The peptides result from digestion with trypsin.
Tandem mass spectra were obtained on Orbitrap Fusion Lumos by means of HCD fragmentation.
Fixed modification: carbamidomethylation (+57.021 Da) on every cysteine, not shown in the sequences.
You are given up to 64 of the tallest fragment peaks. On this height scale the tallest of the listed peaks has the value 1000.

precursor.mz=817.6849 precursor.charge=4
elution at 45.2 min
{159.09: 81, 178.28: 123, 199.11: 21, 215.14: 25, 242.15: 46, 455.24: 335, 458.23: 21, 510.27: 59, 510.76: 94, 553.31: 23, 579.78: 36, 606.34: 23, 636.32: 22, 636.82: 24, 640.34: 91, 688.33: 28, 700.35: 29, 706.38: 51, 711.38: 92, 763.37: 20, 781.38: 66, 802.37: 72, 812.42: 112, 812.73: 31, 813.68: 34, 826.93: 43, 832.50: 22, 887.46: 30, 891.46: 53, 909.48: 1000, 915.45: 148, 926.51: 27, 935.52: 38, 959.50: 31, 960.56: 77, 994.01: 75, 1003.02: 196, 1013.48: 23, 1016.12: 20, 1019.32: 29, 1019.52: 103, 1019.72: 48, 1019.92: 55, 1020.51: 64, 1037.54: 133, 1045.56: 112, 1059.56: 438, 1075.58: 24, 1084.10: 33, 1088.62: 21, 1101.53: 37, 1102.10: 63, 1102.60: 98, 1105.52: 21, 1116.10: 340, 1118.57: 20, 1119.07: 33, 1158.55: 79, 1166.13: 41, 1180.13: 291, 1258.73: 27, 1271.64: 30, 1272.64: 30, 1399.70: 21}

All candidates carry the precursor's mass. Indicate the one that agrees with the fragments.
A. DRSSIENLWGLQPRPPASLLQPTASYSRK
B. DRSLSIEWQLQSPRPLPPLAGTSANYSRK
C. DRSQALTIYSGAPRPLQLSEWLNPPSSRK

Choose A, DRSSIENLWGLQPRPPASLLQPTASYSRK. Matched b and y ions: 25 for A, 1 for B and 0 for C.

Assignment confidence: secure
Peak assignments: 159.09 -> immonium W, 199.11 -> internal PT, 242.15 -> internal LQ, 455.24 -> y8^2, 458.23 -> b8^2, 510.27 -> y9-H2O^2, 510.76 -> y9-NH3^2, 553.31 -> y4, 579.78 -> b10^2, 606.34 -> internal PRPPAS, 636.32 -> b11^2, 636.82 -> b11^2 M+1, 640.34 -> y5, 688.33 -> b6, 700.35 -> b12^2, 711.38 -> y6, 802.37 -> b7, 812.42 -> y7, 826.93 -> b14^2, 887.46 -> a8, 891.46 -> y8-H2O, 909.48 -> y8, 915.45 -> b8, 926.51 -> y17-NH3^2, 959.50 -> b17^2, 994.01 -> b18-H2O^2, 1003.02 -> b18^2, 1019.52 -> y9-H2O, 1020.51 -> y9-NH3, 1037.54 -> y9, 1059.56 -> b19^2, 1075.58 -> y20-NH3^2, 1084.10 -> y20^2, 1101.53 -> b9, 1116.10 -> b20^2, 1158.55 -> b10, 1180.13 -> b21^2, 1271.64 -> b11, 1272.64 -> b11 M+1, 1399.70 -> b12